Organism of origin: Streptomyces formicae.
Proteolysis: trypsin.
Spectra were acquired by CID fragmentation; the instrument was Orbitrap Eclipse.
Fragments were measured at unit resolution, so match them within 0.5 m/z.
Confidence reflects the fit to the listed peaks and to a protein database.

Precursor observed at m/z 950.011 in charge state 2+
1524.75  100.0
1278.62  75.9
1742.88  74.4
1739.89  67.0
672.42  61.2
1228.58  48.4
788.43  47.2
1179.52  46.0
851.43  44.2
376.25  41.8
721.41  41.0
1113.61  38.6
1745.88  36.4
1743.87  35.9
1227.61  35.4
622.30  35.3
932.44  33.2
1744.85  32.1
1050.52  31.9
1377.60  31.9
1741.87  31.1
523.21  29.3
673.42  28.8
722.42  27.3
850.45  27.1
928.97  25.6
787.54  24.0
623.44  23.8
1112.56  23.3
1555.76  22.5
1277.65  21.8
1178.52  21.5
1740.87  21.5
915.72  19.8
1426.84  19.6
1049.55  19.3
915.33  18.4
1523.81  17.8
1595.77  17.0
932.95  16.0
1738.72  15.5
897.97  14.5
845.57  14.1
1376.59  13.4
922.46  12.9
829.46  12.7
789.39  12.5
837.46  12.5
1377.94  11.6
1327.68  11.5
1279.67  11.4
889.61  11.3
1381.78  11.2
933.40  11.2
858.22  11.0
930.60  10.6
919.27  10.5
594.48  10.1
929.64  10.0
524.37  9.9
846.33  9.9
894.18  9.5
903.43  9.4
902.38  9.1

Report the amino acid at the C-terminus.
R = arginine.

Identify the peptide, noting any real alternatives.
- [TMTpro]-AFVVEFDDVVEAVR (0.99)

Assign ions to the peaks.
672.42 (y6) | 902.38 (y8) | 1049.55 (y9) | 1178.52 (y10) | 1277.65 (y11) | 1376.59 (y12) | 1523.81 (y13) | 376.25 (b1) | 523.21 (b2) | 622.30 (b3) | 721.41 (b4) | 850.45 (b5) | 1112.56 (b7) | 1227.61 (b8) | 594.48 (a3) | 524.37 (b2 M+1) | 673.42 (y6 M+1)